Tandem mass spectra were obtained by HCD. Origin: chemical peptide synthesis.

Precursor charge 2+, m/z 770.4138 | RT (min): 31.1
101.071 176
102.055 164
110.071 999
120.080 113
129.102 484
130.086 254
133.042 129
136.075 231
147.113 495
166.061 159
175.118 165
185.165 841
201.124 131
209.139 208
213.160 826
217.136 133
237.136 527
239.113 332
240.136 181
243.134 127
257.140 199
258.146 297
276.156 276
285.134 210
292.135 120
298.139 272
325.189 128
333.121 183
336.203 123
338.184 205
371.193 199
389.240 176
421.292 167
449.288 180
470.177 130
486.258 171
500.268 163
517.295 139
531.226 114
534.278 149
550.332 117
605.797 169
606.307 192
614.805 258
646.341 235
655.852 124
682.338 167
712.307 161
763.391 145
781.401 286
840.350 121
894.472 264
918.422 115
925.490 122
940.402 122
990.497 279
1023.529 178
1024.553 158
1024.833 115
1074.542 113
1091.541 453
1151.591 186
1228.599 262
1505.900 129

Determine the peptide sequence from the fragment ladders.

A precursor at m/z 770.4138 with charge 2+ means a neutral mass of 1538.813 Da.

The y ions, taken from the C-terminus, build up from water plus a proton (19.018):
y1 147.113: +128.095 = K
y2 276.156: +129.043 = E
y3 389.240: +113.084 = L/I
y4 517.295: +128.055 = Q
y5 646.341: +129.046 = E
y(n) 990.497: +344.156 = a gap of unknown composition
y(n) 1091.541: +101.044 = T
y(n) 1228.599: +137.058 = H
Whole peptide (MH+) minus the last y ion: 311.22 = a gap of unknown composition

The b-ion series, read from the N-terminus, with a start of 1.007 (one proton):
b2 213.160: +212.153 = a gap (could be L/I + V, in either order)
b4 449.288: +236.128 = a gap (could be H + V, in either order)
b5 550.332: +101.044 = T
b7 781.401: +231.069 = a gap (could be A + C(+57.02), in either order)
b9 1023.529: +242.128 = a gap (could be E + L/I, or K + N, in either order)
b10 1151.591: +128.062 = Q
MH+ less water exceeds the last b ion by 370.22, corresponding to a gap of unknown composition

Between the cleavages of b 213.160 and y 1228.599, by the precursor mass: 99.07 = V
Between the cleavages of b 781.401 and y 646.341, by the precursor mass: 113.09 = L/I

Sequence with mass gaps: [212.153]VHT[231.069]LEQLEK. Read L as L or I.

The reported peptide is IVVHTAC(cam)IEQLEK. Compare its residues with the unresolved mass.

212.153 Da is IV, whose residues add up to 212.152.
231.069 Da is AC(cam), whose residues add up to 231.068.
Calculated mass 1538.813 Da; observed 1538.813 Da.

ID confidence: 99%
Peak annotations: y1 +K 147.113 | y2 +E 276.156 | y3 +L 389.240 | y4 +Q 517.295 | y5 +E 646.341 | y8 +AC(cam)I 990.497 | y9 +T 1091.541 | y10 +H 1228.599 | y10++ 614.805 | b2 +IV 213.160 | b4 +VH 449.288 | b5 +T 550.332 | b7 +AC(cam) 781.401 | b9 +IE 1023.529 | b10 +Q 1151.591 | y1-H2O 129.102 | y1-NH3 130.086 | y2-H2O 258.146 | y4-NH3 500.268 | y10-H2O++ 605.797 | b7-H2O 763.391 | a2 185.165 | a4 421.292 | int(VH-CO) 209.139 | int(VH) 237.136 | int(HT) 239.113 | int(IE) 243.134 | int(TAC(cam)) 333.121 | int(VVH) 336.203 | int(VHT) 338.184 | int(IEQ) 371.193 | int(C(cam)IEQ) 531.226 | imm(Q) 101.071 | imm(E) 102.055 | imm(H) 110.071 | imm(C(cam)) 133.042